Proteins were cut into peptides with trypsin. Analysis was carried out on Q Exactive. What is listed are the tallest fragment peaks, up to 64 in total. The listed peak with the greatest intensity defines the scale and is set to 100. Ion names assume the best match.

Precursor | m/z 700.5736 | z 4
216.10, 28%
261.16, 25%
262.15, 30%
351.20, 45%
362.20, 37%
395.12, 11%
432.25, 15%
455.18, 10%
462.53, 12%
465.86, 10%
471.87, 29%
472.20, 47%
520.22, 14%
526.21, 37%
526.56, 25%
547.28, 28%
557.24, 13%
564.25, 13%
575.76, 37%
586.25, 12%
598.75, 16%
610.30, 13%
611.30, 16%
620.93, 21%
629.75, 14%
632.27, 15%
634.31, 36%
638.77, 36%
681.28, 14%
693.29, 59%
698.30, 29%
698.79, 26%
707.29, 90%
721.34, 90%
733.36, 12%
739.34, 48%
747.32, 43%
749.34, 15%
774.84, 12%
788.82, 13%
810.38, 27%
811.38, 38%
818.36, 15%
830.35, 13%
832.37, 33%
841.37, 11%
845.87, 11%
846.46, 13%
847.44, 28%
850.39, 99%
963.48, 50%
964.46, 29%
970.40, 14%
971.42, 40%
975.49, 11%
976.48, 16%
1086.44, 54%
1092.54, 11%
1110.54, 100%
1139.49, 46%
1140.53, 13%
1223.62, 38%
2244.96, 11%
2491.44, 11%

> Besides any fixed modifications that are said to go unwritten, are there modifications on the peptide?
No, none to report.

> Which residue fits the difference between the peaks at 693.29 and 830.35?
The difference is 137.06, which corresponds to histidine (H), residue mass 137.06.

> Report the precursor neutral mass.
Applying (m/z − 1.00728) × 4 yields 2798.265 Da.

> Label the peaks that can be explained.
261.16 is y2, 362.20 is y3, 547.28 is y5, 634.31 is y6, 721.34 is y7, 850.39 is y8, 963.48 is y9, 1110.54 is y10, 1223.62 is y11, 216.10 is b2, 693.29 is b7, 830.35 is b8, 638.77 is b14(2+), 707.29 is b15(2+), 471.87 is b15(3+), 788.82 is b16(2+), 526.21 is b16(3+), 832.37 is y8-H2O, 1092.54 is y10-H2O, 810.38 is y15-H2O(2+), 629.75 is b14-H2O(2+), 698.30 is b15-H2O(2+), 698.79 is b15-NH3(2+), 472.20 is b15(3+)+i

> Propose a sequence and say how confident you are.
1. NTGPHADHSGTSGGHYLFLESSGQTNK | 99%

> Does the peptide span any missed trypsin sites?
No site was missed.